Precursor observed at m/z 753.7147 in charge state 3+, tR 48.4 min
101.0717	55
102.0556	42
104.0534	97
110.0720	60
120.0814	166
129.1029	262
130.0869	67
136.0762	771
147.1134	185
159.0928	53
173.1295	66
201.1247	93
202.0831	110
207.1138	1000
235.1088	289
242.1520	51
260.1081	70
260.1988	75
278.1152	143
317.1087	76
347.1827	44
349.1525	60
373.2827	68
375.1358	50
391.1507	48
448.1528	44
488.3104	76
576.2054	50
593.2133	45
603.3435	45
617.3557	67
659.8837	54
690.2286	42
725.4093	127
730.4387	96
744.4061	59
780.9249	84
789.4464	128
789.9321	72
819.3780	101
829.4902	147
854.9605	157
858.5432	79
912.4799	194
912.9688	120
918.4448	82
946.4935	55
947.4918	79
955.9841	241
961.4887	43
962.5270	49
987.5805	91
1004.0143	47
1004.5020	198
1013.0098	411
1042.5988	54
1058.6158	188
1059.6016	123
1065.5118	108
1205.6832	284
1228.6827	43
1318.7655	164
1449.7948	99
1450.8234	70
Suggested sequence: AYNSDMQMLFAEKIEDLIK
Conf.: 0.99
Formula: C100H159N23O32S2 | Theoretical neutral mass: 2258.0963 Da | Precursor error: +11.5 ppm | Intensity explained: 79% | Protein's organism: Methanococcus maripaludis | Precursor neutral mass: 2258.122 Da | Residues whose order the peaks leave open: A1-Y2
Peak assignments:
147.1134  y1 +K
260.1988  y2 +I
373.2827  y3 +L
488.3104  y4 +D
617.3557  y5 +E
730.4387  y6 +I
858.5432  y7 +K
987.5805  y8 +E
1058.6158  y9 +A
1205.6832  y10 +F
603.3435  y10^2
1318.7655  y11 +L
659.8837  y11^2
1449.7948  y12 +M
725.4093  y12^2
789.4464  y13^2 +Q
854.9605  y14^2 +M
912.4799  y15^2 +D
955.9841  y16^2 +S
1013.0098  y17^2 +N
235.1088  b2 +AY
349.1525  b3 +N
129.1029  y1-18
130.0869  y1-17
780.9249  y13-17^2
1004.0143  y17-18^2
1004.5020  y17-17^2
207.1138  a2
202.0831  int(NS)
260.1081  int(MQ)
278.1152  int(YN)
317.1087  int(NSD)
375.1358  int(DMQ)
391.1507  int(MQM)
448.1528  int(NSDM)
101.0717  imm Q
102.0556  imm E
104.0534  imm M
120.0814  imm F
136.0762  imm Y

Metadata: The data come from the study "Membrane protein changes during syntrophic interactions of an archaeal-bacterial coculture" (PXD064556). Organisms in this study: Nitratidesulfovibrio vulgaris str. Hildenborough and Methanococcus maripaludis S2. The sample: material: whole cells; medium: CCMA medium, anaerobic, 37 °C; time: stationary phase. The peptides come from proteins digested with trypsin. Instrument and fragmentation method: Orbitrap Exploris 480, HCD.